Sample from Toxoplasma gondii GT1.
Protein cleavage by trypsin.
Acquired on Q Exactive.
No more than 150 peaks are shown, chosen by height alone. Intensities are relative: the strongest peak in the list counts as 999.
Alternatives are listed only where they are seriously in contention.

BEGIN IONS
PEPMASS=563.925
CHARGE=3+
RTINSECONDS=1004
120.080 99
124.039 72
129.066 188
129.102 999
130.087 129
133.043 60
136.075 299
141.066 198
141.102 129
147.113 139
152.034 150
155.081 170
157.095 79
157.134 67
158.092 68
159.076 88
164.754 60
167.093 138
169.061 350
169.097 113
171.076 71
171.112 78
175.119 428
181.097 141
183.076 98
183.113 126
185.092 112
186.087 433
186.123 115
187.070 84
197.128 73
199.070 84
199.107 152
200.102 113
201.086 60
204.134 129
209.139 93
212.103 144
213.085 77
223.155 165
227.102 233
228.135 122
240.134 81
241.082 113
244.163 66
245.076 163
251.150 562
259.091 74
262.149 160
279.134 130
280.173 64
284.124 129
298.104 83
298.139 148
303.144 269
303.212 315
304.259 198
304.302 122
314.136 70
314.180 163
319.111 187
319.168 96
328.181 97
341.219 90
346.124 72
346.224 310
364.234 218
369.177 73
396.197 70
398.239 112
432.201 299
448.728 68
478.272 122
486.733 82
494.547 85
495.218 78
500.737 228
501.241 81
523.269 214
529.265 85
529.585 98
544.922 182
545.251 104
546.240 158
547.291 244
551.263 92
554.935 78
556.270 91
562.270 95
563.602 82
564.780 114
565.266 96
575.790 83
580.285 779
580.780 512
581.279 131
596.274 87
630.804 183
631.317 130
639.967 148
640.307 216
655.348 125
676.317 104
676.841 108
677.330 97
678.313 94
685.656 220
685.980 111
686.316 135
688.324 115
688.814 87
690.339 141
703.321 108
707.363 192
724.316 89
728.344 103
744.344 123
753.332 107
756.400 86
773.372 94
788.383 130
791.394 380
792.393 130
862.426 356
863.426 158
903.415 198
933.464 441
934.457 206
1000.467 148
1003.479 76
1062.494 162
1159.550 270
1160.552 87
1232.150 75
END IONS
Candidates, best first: {"GQEDTPEAATEEEKR": 0.99}
PTMs: none | Calculated mass: 1688.7489 Da | Matched intensity: 26% | Protein match: Glutamic acid-rich protein (TGGT1_230880, S7V2S2) | Location: 562-576 | Organism: Toxoplasma gondii | Order not fixed by the main ion series: G1-Q2
Identified fragments: 158.092 (a2+); 169.061 (b2-NH3+); 175.119 (y1+); 186.087 (b2+); 298.104 (b3-NH3+); 298.139 (int. PEA); 303.212 (y2+); 314.136 (int. DTP); 346.124 (int. EDT); 369.177 (int. PEAA); 396.197 (y6++); 580.285 (y10++); 630.804 (y11++); 688.324 (y12++); 690.339 (y5+); 773.372 (y6-H2O+); 791.394 (y6+); 792.393 (y6+ isotope); 862.426 (y7+); 863.426 (y7+ isotope); 933.464 (y8+); 1062.494 (y9+); 1159.550 (y10+); 1160.552 (y10+ isotope)